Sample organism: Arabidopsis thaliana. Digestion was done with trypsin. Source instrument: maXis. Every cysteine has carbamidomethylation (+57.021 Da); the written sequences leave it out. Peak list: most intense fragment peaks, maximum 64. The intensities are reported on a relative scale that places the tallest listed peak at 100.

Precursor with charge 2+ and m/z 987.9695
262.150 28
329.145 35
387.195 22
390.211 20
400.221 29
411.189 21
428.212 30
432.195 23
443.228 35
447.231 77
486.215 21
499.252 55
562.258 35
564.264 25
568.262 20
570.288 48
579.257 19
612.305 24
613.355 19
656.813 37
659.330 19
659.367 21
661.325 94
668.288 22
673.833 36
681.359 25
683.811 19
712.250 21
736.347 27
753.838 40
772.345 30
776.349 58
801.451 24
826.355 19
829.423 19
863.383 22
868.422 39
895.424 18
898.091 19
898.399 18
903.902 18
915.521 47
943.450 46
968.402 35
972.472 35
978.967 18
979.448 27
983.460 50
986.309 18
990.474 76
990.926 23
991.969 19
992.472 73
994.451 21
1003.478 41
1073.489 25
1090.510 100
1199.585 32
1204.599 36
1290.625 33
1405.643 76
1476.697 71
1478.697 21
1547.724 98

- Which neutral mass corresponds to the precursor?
  From (m/z − 1.00728) × 2 we get 1973.924 Da.

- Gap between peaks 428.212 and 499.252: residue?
  Between the peaks lies a gap of 71.040, matching alanine (A), for which the residue mass is 71.037.

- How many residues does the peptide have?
  Length: 19 residues.

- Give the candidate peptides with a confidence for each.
  AQEVAADSLSNLDVDGQSR [confident, 99%]

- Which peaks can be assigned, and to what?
  y2 262.150, b3 329.145, y3 390.211, a4 400.221, b4-NH3 411.189, b4 428.212, y4 447.231, b5 499.252, y5 562.258, b6 570.288, y6 661.325, b7-NH3 668.288, b8 772.345, y7 776.349, y18-H2O²⁺ 943.450, b10 972.472, parent-H2O²⁺ 978.967, parent-NH3²⁺ 979.448, y9 1003.478, y10-NH3 1073.489, y10 1090.510, b12 1199.585, y12 1290.625, y13 1405.643, y14 1476.697, y15 1547.724

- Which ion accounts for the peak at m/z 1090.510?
  At m/z 1090.510 the ion is y10, which denotes the last 10 residues (SNLDVDGQSR), charge 1+.

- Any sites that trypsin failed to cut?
  No site was missed.

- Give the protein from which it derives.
  Protein CROWDED NUCLEI 1 (CRWN1, F4HRT5), residues 876 to 894 (not unique: other genes encoding it, 1).

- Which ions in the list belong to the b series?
  b3, b4, b5, b6, b8, b10 and b12.